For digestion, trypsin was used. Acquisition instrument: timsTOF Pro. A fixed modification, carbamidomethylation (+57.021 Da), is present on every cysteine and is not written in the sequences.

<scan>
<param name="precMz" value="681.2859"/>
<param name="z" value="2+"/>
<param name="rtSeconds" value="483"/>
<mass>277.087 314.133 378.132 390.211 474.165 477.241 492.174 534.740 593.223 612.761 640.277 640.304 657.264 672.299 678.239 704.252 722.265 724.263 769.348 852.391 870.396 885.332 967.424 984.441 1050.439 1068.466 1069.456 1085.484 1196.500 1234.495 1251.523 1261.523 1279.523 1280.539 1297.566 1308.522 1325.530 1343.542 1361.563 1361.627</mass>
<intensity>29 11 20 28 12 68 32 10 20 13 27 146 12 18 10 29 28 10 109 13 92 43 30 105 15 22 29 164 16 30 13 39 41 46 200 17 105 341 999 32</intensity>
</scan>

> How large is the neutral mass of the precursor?
1360.557 Da. Working: subtract the proton mass 1.00728 from the m/z, then multiply by 2.

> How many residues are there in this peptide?
Residue count: 11.

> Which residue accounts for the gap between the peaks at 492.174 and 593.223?
Difference 101.049, in line with threonine (T) (residue mass 101.048).

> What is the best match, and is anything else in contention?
{"M(+15.99)ETNTEYSTNR": "near certain"}

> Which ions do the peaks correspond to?
ion	m/z
prec	1361.563
y9	1085.484
y5	640.304
y6	769.348
y8	984.441
y7	870.396
y4	477.241
b7	885.332
b4	492.174
b2	277.087
b6-H2O	704.252
y3	390.211
b6	722.265
y9-NH3	1068.466
b3	378.132
b5	593.223
y7-H2O	852.391
b4-H2O	474.165
b3-CH4SO	314.133

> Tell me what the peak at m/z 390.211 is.
For m/z 390.211, the assignment is y3: the last 3 residues (TNR), charge 1+.

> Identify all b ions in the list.
b2, b3, b4, b5, b6 and b7.

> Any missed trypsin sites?
Missed sites: 0.